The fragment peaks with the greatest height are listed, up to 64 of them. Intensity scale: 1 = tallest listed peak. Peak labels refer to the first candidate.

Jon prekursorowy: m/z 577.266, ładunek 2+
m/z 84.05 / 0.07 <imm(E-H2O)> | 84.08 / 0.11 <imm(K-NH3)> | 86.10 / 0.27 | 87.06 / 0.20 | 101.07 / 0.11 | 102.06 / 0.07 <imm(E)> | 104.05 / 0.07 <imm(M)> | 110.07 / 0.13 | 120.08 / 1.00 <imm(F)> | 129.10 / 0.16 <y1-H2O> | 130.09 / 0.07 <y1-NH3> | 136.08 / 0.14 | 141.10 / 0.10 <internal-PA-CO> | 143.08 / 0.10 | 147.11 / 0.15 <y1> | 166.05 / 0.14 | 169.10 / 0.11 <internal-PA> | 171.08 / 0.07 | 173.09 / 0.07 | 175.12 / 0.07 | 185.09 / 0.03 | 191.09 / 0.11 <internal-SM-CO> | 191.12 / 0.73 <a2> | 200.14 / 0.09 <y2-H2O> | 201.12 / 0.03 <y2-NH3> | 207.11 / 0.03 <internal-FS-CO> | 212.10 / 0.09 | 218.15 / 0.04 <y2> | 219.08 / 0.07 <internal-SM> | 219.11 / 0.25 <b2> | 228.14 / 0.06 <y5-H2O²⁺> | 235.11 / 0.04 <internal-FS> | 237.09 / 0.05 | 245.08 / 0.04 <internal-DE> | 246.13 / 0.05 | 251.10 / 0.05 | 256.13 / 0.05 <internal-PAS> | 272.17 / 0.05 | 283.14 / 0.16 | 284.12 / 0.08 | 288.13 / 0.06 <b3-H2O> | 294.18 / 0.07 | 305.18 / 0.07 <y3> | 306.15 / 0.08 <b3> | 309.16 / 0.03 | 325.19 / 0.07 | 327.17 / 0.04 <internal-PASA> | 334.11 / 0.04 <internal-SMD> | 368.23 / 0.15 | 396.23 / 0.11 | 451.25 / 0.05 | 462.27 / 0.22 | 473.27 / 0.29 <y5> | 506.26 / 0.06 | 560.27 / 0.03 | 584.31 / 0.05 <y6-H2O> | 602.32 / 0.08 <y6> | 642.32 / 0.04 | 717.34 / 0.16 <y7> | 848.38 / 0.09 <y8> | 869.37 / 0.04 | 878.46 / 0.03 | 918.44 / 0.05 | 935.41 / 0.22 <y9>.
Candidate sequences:
- AFSMDEPASAK (near certain, 99%)
Monoisotopic mass: 1152.5121 Da; Bonds covered: 8 of 10; Protein: G-protein coupled receptor family C group 5 member C (Gprc5c, Q8K3J9); Location: 341-351; Species: Mus musculus; Neutral mass: 1152.517 Da; Order not shown by the fragments: A1-F2, P7-A8

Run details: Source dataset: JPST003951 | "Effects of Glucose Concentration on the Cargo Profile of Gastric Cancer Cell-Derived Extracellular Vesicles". Material from Mus musculus was analysed. The sample: strain: GAN-KP gastric cancer cells; material: extracellular vesicles from conditioned medium. Digestion enzyme: trypsin. The peptides were measured on Q Exactive.